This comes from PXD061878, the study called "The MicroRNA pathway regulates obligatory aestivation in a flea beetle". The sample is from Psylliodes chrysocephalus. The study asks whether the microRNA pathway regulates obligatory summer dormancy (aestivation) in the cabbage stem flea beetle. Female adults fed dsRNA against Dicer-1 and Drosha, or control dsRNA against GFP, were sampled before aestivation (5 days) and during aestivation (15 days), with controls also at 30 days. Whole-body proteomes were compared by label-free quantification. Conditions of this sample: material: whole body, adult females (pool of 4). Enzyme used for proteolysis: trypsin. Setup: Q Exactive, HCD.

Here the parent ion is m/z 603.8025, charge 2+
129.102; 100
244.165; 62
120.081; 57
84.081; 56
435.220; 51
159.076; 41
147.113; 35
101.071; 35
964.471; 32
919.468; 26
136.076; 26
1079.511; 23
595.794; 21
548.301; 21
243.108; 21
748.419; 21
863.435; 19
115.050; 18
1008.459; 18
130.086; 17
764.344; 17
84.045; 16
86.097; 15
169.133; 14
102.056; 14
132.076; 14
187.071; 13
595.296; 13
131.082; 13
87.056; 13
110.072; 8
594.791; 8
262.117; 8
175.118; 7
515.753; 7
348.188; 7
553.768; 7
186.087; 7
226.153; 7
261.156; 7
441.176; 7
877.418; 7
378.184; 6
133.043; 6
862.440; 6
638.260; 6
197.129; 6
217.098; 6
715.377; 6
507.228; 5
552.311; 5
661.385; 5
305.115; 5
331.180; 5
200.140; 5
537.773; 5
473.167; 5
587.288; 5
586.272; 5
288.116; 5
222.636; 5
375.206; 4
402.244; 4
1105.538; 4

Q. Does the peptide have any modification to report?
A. The answer is no.

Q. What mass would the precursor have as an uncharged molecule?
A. 1205.590 Da [(m/z − 1.00728) × 2].

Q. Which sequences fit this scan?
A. GGQTDSLISSNK, 99%

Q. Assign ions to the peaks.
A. 147.113 (y1+) | 261.156 (y2+) | 348.188 (y3+) | 435.220 (y4+) | 548.301 (y5+) | 661.385 (y6+) | 748.419 (y7+) | 115.050 (b2+) | 243.108 (b3+) | 129.102 (y1-H2O+) | 130.086 (y1-NH3+) | 537.773 (y10-H2O++) | 441.176 (b5-H2O+) | 87.056 (a2+) | 594.791 (prec-H2O++) | 84.045 (imm(Q-NH3)) | 84.081 (imm(K-NH3)) | 86.097 (imm(L/I)) | 101.071 (imm(Q))

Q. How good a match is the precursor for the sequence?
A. Since the calculated m/z is 603.8017, the error works out to +1.4 ppm.